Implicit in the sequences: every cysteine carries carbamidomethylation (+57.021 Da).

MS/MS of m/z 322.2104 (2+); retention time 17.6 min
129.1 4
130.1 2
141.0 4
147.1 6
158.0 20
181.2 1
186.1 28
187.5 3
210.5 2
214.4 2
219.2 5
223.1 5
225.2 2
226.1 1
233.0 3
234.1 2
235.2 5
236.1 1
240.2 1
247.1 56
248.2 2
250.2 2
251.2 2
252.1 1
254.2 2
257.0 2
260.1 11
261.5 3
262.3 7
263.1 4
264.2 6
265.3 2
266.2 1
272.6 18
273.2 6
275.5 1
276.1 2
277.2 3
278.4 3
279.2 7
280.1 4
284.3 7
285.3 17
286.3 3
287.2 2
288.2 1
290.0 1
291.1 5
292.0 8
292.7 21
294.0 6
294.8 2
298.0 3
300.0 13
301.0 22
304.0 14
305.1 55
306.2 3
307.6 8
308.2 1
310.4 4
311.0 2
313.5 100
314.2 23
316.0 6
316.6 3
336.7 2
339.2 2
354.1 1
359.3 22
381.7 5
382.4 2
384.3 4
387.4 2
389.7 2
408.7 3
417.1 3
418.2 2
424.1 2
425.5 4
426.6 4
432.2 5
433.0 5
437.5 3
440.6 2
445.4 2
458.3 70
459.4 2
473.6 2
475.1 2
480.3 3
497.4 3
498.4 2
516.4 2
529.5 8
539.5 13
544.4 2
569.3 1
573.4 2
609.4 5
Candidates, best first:
1. AGGVLVK (75%)
Interpreted peaks: 147.1 [y1]; 359.3 [y3]; 458.3 [y4]; 186.1 [b3]; 285.3 [b4]; 313.5 [prec-H2O²⁺]; 459.4 [y4 iso1]

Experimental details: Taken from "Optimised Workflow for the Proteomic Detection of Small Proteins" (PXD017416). The sample is from Bacillus subtilis subsp. subtilis str. 168. Recorded for this sample: strain: 168 trp+; material: cells; extract: Lys-C digest; method: LTQ Orbitrap Elite, CID. Fragmentation | CID. Fragment m/z values are accurate only to about 0.5.